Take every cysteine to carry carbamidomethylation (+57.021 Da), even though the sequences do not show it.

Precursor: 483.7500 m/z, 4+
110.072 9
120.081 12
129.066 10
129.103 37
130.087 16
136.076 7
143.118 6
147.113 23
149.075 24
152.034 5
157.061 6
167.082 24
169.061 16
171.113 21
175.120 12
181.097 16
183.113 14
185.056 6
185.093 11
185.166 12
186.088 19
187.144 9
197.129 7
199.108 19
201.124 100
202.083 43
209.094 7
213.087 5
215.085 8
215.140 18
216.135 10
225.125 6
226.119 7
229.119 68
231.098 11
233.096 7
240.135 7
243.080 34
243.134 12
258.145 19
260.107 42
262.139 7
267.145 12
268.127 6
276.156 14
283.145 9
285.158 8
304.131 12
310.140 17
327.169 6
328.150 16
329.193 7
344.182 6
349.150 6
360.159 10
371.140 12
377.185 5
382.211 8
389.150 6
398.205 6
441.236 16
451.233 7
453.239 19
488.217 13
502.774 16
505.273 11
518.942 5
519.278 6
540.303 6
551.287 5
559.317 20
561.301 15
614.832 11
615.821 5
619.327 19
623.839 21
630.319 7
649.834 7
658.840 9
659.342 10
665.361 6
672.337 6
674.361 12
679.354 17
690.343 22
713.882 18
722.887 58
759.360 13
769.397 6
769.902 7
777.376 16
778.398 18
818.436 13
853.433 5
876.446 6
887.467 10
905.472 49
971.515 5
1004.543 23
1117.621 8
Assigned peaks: 201.124 -> a2; 229.119 -> b2; 722.887 -> y12++; 905.472 -> y7; 260.107 -> int MQ; 129.103 -> y1-H2O; 1004.543 -> y8; 147.113 -> y1; 690.343 -> y5; 171.113 -> int PT-CO; 623.839 -> y10++; 559.317 -> y9++; 258.145 -> y2-H2O; 453.239 -> y7++; 199.108 -> int PT; 215.140 -> int EL-CO; 713.882 -> y12-H2O++; 778.398 -> y13-NH3++; 310.140 -> int PTE-H2O; 328.150 -> int PTE; 441.236 -> int PTEL; 502.774 -> y8++; 130.087 -> y1-NH3; 181.097 -> int PT-H2O; 561.301 -> y4; 276.156 -> y2; 818.436 -> y6; 488.217 -> b4; 371.140 -> int EMQ-H2O; 674.361 -> y11++; 243.134 -> int EL; 614.832 -> y10-H2O++; 231.098 -> int TE; 887.467 -> y7-H2O; 360.159 -> b3; 216.135 -> int SK; 1117.621 -> y9; 226.119 -> int QP; 672.337 -> y5-H2O; 665.361 -> y11-H2O++; 389.150 -> int EMQ; 327.169 -> int QPT; 225.125 -> int EL-H2O; 344.182 -> int TEL; 540.303 -> int PTELV; 213.087 -> int TE-H2O
Call: VEMQPTELVSKEREEK - 99%
Explained intensity: 61%
Protein match: Band 4.1-like protein 2 (EPB41L2, O43491)
Position in protein: 161-176
Order not fixed by the main ion series: V1-E2, R13-E14

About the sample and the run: The specimen is from Homo sapiens. Digestion protease: trypsin. Fragmentation by HCD.